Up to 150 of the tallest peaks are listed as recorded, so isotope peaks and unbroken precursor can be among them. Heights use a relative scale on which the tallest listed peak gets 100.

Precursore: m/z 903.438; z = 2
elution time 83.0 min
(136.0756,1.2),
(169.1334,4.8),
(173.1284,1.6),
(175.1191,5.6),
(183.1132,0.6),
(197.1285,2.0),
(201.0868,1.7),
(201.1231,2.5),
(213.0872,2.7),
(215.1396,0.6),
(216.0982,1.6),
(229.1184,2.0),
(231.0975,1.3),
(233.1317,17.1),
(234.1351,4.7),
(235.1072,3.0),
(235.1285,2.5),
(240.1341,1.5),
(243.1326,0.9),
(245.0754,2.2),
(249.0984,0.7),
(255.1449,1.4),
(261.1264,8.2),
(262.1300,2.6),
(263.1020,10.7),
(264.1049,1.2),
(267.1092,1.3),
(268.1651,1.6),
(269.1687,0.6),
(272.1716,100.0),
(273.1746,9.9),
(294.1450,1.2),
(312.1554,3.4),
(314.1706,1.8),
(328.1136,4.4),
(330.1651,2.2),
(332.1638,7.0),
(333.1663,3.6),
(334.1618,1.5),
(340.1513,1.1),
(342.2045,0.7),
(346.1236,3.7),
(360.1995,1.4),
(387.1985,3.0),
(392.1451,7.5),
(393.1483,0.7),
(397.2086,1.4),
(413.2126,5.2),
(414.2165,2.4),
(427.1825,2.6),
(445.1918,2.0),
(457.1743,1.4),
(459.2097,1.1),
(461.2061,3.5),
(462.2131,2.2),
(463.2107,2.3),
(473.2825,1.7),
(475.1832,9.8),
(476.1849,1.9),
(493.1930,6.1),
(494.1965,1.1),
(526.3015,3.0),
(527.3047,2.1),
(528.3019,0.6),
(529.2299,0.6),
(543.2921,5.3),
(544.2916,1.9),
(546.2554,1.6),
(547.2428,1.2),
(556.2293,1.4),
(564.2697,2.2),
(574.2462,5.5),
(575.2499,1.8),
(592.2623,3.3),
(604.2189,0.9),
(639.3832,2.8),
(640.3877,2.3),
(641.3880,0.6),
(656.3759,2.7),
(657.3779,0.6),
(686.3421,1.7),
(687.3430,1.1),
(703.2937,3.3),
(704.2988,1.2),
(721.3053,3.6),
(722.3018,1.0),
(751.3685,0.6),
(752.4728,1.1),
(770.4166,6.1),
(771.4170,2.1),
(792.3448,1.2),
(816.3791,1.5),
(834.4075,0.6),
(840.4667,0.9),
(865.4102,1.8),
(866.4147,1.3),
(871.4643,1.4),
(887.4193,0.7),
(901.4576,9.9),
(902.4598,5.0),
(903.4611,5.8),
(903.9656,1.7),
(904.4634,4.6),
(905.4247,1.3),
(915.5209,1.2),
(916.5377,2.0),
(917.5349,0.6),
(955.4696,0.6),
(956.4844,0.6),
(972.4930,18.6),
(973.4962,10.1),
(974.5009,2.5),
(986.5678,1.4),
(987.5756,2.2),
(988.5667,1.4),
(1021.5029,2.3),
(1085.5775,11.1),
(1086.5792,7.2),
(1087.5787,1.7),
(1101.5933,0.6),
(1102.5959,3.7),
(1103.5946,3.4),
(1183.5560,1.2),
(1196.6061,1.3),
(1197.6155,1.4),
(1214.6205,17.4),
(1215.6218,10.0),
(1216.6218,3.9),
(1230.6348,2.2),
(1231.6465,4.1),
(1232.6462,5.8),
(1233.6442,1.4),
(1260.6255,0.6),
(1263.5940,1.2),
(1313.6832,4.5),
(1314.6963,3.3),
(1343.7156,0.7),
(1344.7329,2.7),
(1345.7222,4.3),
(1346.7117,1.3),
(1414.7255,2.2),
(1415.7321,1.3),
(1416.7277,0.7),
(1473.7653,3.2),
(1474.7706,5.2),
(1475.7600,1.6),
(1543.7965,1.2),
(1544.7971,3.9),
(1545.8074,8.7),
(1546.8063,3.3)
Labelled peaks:
- y1 +R, 175.1191
- y2 +P, 272.1716
- y3 +D, 387.1985
- y5 +GV, 543.2921
- y6 +L, 656.3759
- y7 +N, 770.4166
- y8 +M, 901.4576
- y9 +A, 972.4930
- y10 +I, 1085.5775
- y11 +E, 1214.6205
- y12 +V, 1313.6832
- y13 +T, 1414.7255
- b2 +FD, 263.1020
- b3 +E, 392.1451
- b4 +T, 493.1930
- b5 +V, 592.2623
- b6 +E, 721.3053
- b8 +IA, 905.4247
- b11 +MNL, 1263.5940
- y2-NH3, 255.1449
- y9-NH3, 955.4696
- y11-H2O, 1196.6061
- b4-H2O, 475.1832
- b5-H2O, 574.2462
- b6-H2O, 703.2937
- b7-H2O, 816.3791
- b8-H2O, 887.4193
- a2, 235.1072
- a5, 564.2697
- int(TV-CO), 173.1284
- int(TV-H2O), 183.1132
- int(TV), 201.1231
- int(DP), 213.0872
- int(EI-CO), 215.1396
- int(VE), 229.1184
- int(ET), 231.0975
- int(EI), 243.1326
- int(DE), 245.0754
- int(VDP), 312.1554
- int(EIA), 314.1706
- int(DET-H2O), 328.1136
- int(ETV), 330.1651
- int(VEI), 342.2045
- int(DET), 346.1236
- int(DETV), 445.1918
- int(ETVE), 459.2097
- b2 M+1, 264.1049
- y2 M+1, 273.1746
- b3 M+1, 393.1483
- b4-H2O M+1, 476.1849
- b4 M+1, 494.1965
- y5 M+1, 544.2916
- b5-H2O M+1, 575.2499
- y6 M+1, 657.3779
- b6-H2O M+1, 704.2988
- y7 M+1, 771.4170
- y8 M+1, 902.4598
- y9 M+1, 973.4962
- y9 M+2, 974.5009
- y10 M+1, 1086.5792
- y10 M+2, 1087.5787
- y11-H2O M+1, 1197.6155
- y11 M+1, 1215.6218
- y11 M+2, 1216.6218
- y12 M+1, 1314.6963
- y13 M+1, 1415.7321
- y13 M+2, 1416.7277
Suggested sequence: FDETVEIAMNLGVDPR (confidence 0.99)
Chemical formula: C78H124N20O27S | Monoisotopic mass: 1804.8665 Da | Share of listed intensity explained: 63% | Bond coverage: 13 of 15 | Protein match: Large ribosomal subunit protein uL1 (rplA, A1B012) | Protein positions: 38-53 | Taxon: Paracoccus denitrificans | Precursor neutral mass: 1804.861 Da | Stretches of unproven order: F1-D2, G12-V13
Probably mixed in: M(+15.99)IAELEDAYILLHEK [z=2] - b2 261.1264, b3 332.1638, y3 413.2126, b4 461.2061, y4 526.3015, y5 639.3832, y8 986.5678, y9 1101.5933, y10 1230.6348, y11 1343.7156, y13 1543.7965

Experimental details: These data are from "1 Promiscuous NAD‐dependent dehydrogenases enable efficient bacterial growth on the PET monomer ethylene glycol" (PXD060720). organism=Paracoccus denitrificans SD1. Sample details: material: cells. The digestion used trypsin. The measurements used Orbitrap Exploris 480 as the mass spectrometer and HCD for fragmentation.